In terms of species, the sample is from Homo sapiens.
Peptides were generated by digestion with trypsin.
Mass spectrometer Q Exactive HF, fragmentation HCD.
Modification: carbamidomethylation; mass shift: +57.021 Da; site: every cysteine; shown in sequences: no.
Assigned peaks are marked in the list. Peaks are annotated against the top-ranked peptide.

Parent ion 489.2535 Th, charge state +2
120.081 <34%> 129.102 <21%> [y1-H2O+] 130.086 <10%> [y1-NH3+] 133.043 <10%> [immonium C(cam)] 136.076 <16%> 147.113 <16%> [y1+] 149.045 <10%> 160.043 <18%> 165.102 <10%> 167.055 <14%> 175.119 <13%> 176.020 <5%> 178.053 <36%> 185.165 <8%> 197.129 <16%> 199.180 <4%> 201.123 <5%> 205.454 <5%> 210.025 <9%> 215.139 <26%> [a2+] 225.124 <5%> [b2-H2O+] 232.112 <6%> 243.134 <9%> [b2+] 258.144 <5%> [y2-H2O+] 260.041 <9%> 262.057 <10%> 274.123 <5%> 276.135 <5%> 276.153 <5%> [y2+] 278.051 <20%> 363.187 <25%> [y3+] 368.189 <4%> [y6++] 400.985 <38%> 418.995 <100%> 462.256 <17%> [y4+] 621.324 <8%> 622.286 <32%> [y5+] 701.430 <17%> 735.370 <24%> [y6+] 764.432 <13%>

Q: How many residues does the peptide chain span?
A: The peptide has 8 residues.

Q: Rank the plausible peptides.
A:
* ELLCVSEK (very strong)

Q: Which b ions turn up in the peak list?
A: b2.

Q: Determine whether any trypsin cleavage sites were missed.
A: It has none.